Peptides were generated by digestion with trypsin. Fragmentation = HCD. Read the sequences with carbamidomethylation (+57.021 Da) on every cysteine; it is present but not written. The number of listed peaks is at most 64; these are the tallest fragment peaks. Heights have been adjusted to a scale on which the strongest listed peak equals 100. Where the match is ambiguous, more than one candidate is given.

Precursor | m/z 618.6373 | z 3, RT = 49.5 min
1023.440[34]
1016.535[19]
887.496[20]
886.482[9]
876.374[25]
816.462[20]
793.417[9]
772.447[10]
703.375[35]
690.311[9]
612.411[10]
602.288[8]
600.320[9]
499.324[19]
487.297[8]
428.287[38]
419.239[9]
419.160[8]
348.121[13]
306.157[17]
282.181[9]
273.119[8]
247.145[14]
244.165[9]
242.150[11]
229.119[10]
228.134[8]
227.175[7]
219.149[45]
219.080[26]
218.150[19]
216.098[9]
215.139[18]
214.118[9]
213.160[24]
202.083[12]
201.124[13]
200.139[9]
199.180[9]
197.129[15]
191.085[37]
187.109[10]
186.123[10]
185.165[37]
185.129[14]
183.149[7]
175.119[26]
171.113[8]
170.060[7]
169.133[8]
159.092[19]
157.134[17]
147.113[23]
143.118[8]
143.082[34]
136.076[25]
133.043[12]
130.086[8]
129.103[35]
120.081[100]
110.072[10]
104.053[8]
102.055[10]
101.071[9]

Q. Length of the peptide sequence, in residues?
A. Number of residues: 17.

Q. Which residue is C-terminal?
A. That is lysine (K).

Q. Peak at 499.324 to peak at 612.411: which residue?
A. The two peaks differ by 113.087; this matches leucine or isoleucine (L/I), residue mass 113.084.

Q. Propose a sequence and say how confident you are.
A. FVSNASCTTNCLAPIAK, 99%

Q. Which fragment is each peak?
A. 120.08 -> immonium F, 129.10 -> y1-H2O, 130.09 -> y1-NH3, 133.04 -> immonium C(cam), 147.11 -> y1, 200.14 -> y2-H2O, 201.12 -> y2-NH3, 218.15 -> y2, 219.15 -> a2, 247.15 -> b2, 273.12 -> internal SNA, 282.18 -> internal LAP, 428.29 -> y4, 499.32 -> y5, 612.41 -> y6, 772.45 -> y7, 886.48 -> y8

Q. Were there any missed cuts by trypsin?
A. Missed sites: 0.

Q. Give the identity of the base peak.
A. The identity of the m/z 120.081 peak is immonium F: the immonium ion of phenylalanine.

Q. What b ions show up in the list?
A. b2.

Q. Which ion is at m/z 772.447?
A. That peak, m/z 772.447, is y7: the last 7 residues (CLAPIAK), charge 1+.